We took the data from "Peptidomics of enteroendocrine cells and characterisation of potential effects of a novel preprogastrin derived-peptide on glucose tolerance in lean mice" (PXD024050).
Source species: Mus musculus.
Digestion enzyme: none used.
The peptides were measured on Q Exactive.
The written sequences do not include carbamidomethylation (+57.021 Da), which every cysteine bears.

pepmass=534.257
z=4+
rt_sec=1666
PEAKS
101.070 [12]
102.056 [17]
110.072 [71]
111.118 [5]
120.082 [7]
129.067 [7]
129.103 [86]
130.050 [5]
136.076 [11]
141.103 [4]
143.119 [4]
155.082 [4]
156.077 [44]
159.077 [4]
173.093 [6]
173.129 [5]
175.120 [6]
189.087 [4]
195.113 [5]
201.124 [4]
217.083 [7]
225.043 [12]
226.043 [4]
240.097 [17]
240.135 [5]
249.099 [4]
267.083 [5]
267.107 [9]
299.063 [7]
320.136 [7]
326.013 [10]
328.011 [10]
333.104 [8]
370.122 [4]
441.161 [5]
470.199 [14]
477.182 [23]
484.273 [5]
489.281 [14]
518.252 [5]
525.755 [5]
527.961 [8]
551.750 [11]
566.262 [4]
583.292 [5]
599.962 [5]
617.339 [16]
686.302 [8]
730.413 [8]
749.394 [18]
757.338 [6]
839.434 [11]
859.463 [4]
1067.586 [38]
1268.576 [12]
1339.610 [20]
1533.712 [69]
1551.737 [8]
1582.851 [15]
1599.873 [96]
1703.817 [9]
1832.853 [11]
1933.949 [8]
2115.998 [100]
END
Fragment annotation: 101.070 [Q immonium], 102.056 [a1], 110.072 [H immonium], 136.076 [Y immonium], 156.077 [y1], 173.093 [a2], 267.107 [y2-NH3], 320.136 [b3-H2O], 470.199 [y4], 566.262 [y9 2+], 583.292 [y5], 1268.576 [y10], 1339.610 [y11], 1533.712 [b13-H2O], 1551.737 [b13], 1703.817 [b15-H2O], 1832.853 [b16-H2O], 1933.949 [y16]
First choice: EAHKSEIAHRYNDLGEQH (90%)
Molecular formula: C90H136N30O31; Monoisotopic mass: 2132.9988 Da; Intensity explained: 34%; Bonds covered: 7 of 17; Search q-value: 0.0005; Neutral mass: 2132.999 Da; Residues the ladder does not order: E1-A2, H3-I7, R10-D13, G15-Q17